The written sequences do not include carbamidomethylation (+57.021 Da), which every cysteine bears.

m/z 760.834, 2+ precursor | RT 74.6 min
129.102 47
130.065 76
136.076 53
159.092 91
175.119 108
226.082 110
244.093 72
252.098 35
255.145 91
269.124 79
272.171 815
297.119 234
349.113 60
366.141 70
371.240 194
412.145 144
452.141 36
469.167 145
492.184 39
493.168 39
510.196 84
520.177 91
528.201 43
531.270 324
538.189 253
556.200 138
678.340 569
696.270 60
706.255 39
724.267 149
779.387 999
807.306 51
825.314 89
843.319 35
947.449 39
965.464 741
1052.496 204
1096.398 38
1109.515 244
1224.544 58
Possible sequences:
1. [Gln->pyro-Glu]-QNADGSWTFCVPR (99%)
Mods: cyclisation to pyroglutamate on the N-terminus; Theoretical neutral mass: 1519.6514 Da; Matched intensity: 88%; Species: Sordaria macrospora; Order taken from the database: Q1-N2
Assignments: y6+ at 779.387; y2+ at 272.171; y7+ at 965.464; y5+ at 678.340; y4+ at 531.270; b6-H2O+ at 538.189; y9+ at 1109.515; b3+ at 297.119; y8+ at 1052.496; y3+ at 371.240; b7-H2O+ at 724.267; b5+ at 469.167; b4+ at 412.145; b6+ at 556.200; b2+ at 226.082; y1+ at 175.119; imm W at 159.092; y2-NH3+ at 255.145; b8-H2O+ at 825.314; a3+ at 269.124; internal ADG at 244.093; y10+ at 1224.544; a6+ at 528.201; y7-H2O+ at 947.449; b5-NH3+ at 452.141; b8+ at 843.319

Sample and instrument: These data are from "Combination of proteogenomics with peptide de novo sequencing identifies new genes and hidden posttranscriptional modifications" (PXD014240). Biological source: Sordaria macrospora. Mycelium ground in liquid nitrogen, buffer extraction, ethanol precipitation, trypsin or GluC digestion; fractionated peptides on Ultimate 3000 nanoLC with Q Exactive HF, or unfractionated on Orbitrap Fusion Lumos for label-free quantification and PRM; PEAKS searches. Experimental condition: strain: R19027 (wild type); genotype: wild type; genome: PRJNA391581; material: mycelium; time: 7 days; medium: BMM liquid medium; method: trypsin digestion, pH 8. The digestion used trypsin.